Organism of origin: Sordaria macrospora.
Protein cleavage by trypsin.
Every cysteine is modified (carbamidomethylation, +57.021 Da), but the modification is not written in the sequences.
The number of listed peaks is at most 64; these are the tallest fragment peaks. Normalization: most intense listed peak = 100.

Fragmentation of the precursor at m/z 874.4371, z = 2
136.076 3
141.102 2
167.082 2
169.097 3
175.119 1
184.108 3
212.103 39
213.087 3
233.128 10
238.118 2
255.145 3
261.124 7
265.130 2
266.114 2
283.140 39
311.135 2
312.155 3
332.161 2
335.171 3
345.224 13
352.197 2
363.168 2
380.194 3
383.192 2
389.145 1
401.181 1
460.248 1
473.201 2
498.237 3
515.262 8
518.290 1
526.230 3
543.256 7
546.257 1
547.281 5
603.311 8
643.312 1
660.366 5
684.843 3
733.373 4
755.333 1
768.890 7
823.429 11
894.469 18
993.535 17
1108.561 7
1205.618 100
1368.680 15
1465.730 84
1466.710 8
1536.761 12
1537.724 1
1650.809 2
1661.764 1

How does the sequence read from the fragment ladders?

In neutral form, the 2+ precursor at m/z 874.4371 has a mass of 1746.860 Da.

We read the y series from the C-terminus, starting from water plus a proton (19.018):
y1 175.119: +156.101 = R
y3 345.224: +170.105 = possibly A + V, or G + L/I (order not shown)
y4 460.248: +115.024 = D
y5 547.281: +87.033 = S
y6 660.366: +113.085 = L/I
y7 823.429: +163.063 = Y
y8 894.469: +71.040 = A
y9 993.535: +99.066 = V
y10 1108.561: +115.026 = D
y11 1205.618: +97.057 = P
y12 1368.680: +163.062 = Y
y13 1465.730: +97.050 = P
y14 1536.761: +71.031 = A
y15 1650.809: +114.048 = N
Gap from the last y ion to MH+: 97.06 = P

b fragments, read from the N-terminus, starting with one proton (1.007):
b2 212.103: +211.096 = possibly N + P (order not shown)
b3 283.140: +71.037 = A
b4 380.194: +97.054 = P
b5 543.256: +163.062 = Y
b7 755.333: +212.077 = possibly D + P (order not shown)

Result: PNAPYPDVAYLSD<170.105>R, incomplete where a mass is shown. Each L may be isoleucine.

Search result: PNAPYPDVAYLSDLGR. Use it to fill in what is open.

LG accounts for the 170.105 gap (calc. 170.106).
The whole peptide comes to 1746.858 Da, against 1746.860 measured.

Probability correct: 0.99
Peak annotations: 175.119: y1 | 345.224: y3 | 460.248: y4 | 547.281: y5 | 660.366: y6 | 823.429: y7 | 894.469: y8 | 993.535: y9 | 1108.561: y10 | 1205.618: y11 | 603.311: y11^2+ | 1368.680: y12 | 684.843: y12^2+ | 1465.730: y13 | 733.373: y13^2+ | 1536.761: y14 | 768.890: y14^2+ | 1650.809: y15 | 212.103: b2 | 283.140: b3 | 380.194: b4 | 543.256: b5 | 755.333: b7 | 265.130: b3-H2O | 266.114: b3-NH3 | 363.168: b4-NH3 | 526.230: b5-NH3 | 184.108: a2 | 255.145: a3 | 352.197: a4 | 515.262: a5 | 141.102: internal AP-CO | 169.097: internal AP | 213.087: internal PD | 233.128: internal PY-CO | 261.124: internal PY | 312.155: internal PDV | 332.161: internal APY | 383.192: internal PDVA | 473.201: internal PYPD | 546.257: internal PDVAY | 643.312: internal PYPDVA | 136.076: immonium Y